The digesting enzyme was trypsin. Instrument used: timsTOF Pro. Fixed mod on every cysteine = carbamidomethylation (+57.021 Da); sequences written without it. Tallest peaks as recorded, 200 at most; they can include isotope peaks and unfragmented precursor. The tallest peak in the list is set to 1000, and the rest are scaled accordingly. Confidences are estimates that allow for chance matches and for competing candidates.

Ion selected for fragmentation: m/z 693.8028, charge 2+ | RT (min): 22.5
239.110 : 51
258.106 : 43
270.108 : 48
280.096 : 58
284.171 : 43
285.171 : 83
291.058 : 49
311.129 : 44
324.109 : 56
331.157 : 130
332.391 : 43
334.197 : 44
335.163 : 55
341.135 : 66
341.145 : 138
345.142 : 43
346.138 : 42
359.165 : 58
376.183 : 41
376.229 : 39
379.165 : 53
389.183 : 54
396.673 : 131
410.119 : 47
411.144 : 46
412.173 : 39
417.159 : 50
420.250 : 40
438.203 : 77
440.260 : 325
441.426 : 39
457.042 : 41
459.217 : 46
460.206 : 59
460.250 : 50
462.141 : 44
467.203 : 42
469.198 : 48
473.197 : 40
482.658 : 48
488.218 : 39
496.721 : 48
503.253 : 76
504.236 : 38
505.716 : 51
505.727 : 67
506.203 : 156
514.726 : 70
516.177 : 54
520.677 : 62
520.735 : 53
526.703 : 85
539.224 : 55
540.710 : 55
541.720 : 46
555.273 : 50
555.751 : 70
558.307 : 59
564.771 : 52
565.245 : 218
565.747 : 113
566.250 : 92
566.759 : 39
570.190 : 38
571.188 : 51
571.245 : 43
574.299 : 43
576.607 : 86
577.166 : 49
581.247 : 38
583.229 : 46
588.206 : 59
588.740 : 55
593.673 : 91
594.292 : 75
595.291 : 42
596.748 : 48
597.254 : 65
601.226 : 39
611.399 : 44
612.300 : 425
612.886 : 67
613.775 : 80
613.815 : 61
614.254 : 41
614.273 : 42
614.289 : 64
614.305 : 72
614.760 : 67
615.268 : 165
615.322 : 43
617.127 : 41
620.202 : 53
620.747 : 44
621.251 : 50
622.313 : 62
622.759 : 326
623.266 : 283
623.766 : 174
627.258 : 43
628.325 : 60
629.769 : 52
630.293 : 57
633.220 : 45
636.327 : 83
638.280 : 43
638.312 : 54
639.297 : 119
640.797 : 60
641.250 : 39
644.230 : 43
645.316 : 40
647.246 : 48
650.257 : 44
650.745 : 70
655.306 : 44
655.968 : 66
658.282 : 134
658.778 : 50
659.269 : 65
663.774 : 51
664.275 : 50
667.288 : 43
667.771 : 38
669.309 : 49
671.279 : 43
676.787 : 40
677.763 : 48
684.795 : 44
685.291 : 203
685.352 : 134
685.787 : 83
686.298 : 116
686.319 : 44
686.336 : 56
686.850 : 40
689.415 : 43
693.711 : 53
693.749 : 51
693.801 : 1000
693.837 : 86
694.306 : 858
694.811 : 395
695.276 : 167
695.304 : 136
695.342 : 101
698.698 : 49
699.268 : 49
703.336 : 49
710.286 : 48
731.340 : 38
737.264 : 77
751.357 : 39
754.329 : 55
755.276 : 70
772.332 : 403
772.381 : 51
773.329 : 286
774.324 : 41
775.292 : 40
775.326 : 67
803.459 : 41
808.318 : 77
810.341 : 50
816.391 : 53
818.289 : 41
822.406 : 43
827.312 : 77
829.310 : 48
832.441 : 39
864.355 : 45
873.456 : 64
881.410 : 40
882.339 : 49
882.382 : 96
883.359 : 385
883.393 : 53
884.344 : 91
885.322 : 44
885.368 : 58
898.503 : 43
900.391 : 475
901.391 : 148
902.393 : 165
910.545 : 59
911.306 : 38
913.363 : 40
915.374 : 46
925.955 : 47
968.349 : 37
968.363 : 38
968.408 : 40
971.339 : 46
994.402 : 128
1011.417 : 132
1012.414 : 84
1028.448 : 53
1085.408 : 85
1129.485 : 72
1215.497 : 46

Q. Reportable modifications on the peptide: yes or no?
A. No.

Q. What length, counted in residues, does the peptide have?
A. The peptide is 13 residues long.

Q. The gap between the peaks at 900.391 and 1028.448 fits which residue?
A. Measured gap 128.057 versus residue mass 128.059: a match to glutamine (Q).

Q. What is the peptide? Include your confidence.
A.
- AADTQQCGDGVHK (99%)

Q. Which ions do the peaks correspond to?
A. 258.106 -> b3 | 284.171 -> y2 | 341.145 -> b4-H2O | 440.260 -> y4 | 469.198 -> b5-H2O | 473.197 -> DTQQ internal | 505.727 -> y9-H2O(2+) | 514.726 -> y9(2+) | 565.245 -> y10(2+) | 565.747 -> y10(2+) isotope | 566.250 -> y10(2+) 2nd isotope | 594.292 -> y6-H2O | 595.291 -> y6-H2O isotope | 597.254 -> b6-H2O | 612.300 -> y6 | 614.254 -> y11-NH3(2+) | 615.268 -> b6 | 620.747 -> b12(2+) | 621.251 -> b12(2+) isotope | 622.759 -> y11(2+) | 623.266 -> y11(2+) isotope | 623.766 -> y11(2+) 2nd isotope | 658.282 -> y12(2+) | 658.778 -> y12(2+) isotope | 684.795 -> prec-H2O(2+) | 685.291 -> prec-NH3(2+) | 685.787 -> prec-NH3(2+) isotope | 693.801 -> prec(2+) | 694.306 -> prec(2+) isotope | 694.811 -> prec(2+) 2nd isotope | 754.329 -> y7-H2O | 772.332 -> y7 | 773.329 -> y7 isotope | 775.292 -> b7 | 882.382 -> y8-H2O | 883.359 -> y8-NH3 | 883.393 -> y8-H2O isotope | 900.391 -> y8 | 901.391 -> y8 isotope | 902.393 -> y8 2nd isotope | 1011.417 -> y9-NH3 | 1012.414 -> y9-NH3 isotope | 1028.448 -> y9 | 1085.408 -> b11-H2O | 1129.485 -> y10

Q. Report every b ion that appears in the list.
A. b3, b6, b7 and b12.

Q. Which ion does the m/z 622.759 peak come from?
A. That peak, m/z 622.759, is y11(2+): the last 11 residues (DTQQCGDGVHK), charge 2+.